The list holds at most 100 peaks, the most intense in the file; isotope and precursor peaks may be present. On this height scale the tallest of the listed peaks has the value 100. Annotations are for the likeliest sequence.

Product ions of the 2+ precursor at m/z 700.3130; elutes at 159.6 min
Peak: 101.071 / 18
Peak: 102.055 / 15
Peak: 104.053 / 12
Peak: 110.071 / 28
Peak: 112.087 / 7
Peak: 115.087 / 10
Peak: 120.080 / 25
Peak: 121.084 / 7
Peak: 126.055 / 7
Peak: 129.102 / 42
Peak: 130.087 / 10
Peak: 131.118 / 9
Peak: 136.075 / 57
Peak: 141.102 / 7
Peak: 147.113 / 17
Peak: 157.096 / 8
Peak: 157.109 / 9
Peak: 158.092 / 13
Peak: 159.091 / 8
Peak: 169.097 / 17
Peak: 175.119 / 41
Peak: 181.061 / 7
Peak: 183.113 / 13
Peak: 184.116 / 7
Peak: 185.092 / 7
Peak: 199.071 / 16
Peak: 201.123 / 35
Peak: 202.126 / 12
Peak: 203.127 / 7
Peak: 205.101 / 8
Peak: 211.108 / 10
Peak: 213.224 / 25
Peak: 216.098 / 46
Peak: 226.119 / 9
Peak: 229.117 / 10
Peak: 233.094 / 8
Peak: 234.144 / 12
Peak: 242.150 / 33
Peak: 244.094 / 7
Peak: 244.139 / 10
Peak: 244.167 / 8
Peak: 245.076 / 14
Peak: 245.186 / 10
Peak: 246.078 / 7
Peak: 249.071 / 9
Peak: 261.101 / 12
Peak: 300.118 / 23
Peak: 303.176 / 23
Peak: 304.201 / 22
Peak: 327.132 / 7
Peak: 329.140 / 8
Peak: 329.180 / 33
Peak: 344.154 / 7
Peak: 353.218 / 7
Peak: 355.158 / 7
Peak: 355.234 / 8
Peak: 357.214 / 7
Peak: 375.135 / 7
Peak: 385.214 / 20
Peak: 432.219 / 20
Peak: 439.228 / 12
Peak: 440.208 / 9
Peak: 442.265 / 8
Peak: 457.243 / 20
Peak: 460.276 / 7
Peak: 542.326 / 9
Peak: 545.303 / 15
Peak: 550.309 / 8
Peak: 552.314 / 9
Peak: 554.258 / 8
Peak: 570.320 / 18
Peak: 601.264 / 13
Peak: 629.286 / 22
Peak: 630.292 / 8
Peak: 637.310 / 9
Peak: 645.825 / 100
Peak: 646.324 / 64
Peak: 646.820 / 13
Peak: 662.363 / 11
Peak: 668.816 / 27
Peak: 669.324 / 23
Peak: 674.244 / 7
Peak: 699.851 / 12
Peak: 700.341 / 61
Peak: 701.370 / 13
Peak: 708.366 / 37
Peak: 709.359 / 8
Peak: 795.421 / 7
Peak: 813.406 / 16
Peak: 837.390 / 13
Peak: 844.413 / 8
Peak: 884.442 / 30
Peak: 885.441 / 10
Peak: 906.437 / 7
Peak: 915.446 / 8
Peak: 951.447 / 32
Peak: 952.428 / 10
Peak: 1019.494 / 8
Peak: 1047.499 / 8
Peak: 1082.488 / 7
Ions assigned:
* 101.07 = Imm-Q
* 102.06 = a1+
* 104.05 = Imm-M
* 112.09 = Imm-R-NH3
* 136.08 = Imm-Y
* 157.11 = y1-H2O+
* 158.09 = y1-NH3+
* 175.12 = y1+
* 199.07 = b2-H2O+
* 300.12 = b3-H2O+
* 303.18 = y2+
* 432.22 = y3+
* 545.30 = y4+
* 674.24 = b6-H2O+
* 708.37 = y5+
* 951.45 = y7+
* 1082.49 = y8+
Match: ESTMNEYIEQR
Estimated confidence: confident, 99%
Modified residues: none
Formula: C57H90N16O23S
Error: +2.1 ppm
Matched intensity: 22%
Bond coverage: 7 of 10
Precursor neutral mass: 1398.611 Da
Residues whose order the peaks leave open: E1-T3, N5-E6

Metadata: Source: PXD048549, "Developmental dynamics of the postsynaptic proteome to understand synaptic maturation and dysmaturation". Organisms in this study: Callithrix jacchus and Mus musculus. The proteins were cleaved with trypsin. Tandem mass spectra were obtained on Q Exactive HF-X by means of HCD fragmentation.